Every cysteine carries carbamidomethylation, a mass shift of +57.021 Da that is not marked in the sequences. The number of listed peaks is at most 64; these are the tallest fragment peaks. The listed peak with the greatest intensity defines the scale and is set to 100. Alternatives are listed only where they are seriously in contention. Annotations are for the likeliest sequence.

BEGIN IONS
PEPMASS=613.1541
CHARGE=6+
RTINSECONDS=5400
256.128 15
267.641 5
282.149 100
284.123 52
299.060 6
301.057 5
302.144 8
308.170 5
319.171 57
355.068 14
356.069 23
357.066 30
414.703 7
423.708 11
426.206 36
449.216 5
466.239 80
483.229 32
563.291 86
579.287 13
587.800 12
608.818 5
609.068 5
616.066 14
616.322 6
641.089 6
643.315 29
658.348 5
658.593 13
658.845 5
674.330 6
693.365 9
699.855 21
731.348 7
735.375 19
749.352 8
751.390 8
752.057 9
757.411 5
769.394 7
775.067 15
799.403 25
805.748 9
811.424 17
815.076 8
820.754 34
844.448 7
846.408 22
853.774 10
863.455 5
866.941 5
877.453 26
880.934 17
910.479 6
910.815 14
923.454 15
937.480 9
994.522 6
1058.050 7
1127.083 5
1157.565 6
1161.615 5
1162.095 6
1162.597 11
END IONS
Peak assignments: y3 (319.17), y4 (466.24), y5 (563.29), y5 2+ (282.15), y7 (749.35), y8 (846.41), y8 2+ (423.71), y27 3+ (994.52), b4 (426.21), b5 (483.23), b7 (693.37), b9 (923.45), b11 (1157.57), b11 2+ (579.29), b12 2+ (643.32), b13 2+ (699.86), b14 2+ (735.38), b15 2+ (799.40), b16 2+ (880.93), b17 2+ (937.48), b19 2+ (1058.05), b20 3+ (751.39), b21 2+ (1162.10), b21 3+ (775.07), b22 3+ (820.75), b23 3+ (853.77), b24 3+ (877.45), b25 3+ (910.48), y3-NH3 (302.14), y4-NH3 (449.22), y7-H2O (731.35), y8-H2O 2+ (414.70), int(PGE) (284.12), int(AHV) (308.17), b25 3+ isotope (910.82), b21 2+ isotope (1162.60)
Candidate: RGPDGPIETPHQLAQYLLQHAHVAVVPGEPFGSR (prob. 0.99)
Mods: none | Chemical formula: C165H253N49O47 | Bonds covered: 23 of 33 | Species: Nitrospira moscoviensis | Order taken from the database: R1-D4, P6-I7, E8-T9, P10-H11, L18-Q19, G28-E29, G32-R34

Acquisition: The sample material stems from Nitrospira moscoviensis. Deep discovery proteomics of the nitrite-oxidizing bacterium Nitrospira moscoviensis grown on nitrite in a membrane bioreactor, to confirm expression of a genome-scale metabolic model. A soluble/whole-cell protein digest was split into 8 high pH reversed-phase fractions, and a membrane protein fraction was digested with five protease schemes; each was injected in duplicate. The proteins had been digested by trypsin. Source instrument: Q Exactive.